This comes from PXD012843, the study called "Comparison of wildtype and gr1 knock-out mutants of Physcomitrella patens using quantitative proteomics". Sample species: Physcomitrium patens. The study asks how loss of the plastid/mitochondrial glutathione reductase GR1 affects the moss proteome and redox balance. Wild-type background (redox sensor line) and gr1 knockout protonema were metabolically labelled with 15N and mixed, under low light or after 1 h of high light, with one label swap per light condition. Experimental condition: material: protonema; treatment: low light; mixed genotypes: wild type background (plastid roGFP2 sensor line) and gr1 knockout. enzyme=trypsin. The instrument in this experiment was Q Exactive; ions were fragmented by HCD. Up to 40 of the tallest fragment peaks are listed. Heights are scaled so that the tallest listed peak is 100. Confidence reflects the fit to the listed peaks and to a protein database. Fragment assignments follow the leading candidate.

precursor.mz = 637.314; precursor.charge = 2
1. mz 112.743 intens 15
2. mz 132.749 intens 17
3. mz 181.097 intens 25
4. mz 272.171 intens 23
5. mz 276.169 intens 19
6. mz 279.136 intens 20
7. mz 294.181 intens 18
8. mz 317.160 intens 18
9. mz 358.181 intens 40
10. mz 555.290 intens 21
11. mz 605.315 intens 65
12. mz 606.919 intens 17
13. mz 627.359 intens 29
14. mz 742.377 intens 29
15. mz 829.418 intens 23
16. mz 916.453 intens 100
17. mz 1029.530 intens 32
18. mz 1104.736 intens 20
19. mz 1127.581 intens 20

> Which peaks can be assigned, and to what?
[(916.453, "y8"), (605.315, "parent-CH4SO++"), (358.181, "b3"), (1029.530, "y9"), (627.359, "y5"), (742.377, "y6"), (181.097, "b2-CH4SO"), (272.171, "y2"), (829.418, "y7"), (555.290, "y10-NH3++"), (294.181, "b3-CH4SO")]

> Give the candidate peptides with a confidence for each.
- M(+15.99)PISSDLQNPR [0.99]

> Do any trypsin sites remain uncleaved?
None.

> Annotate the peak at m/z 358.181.
The identity of the m/z 358.181 peak is b3: the first 3 residues (MPI), charge 1+.

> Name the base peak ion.
The peak at m/z 916.453 is the ion y8, which here means the last 8 residues (SSDLQNPR), charge 1+.

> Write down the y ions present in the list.
y2, y5, y6, y7, y8 and y9.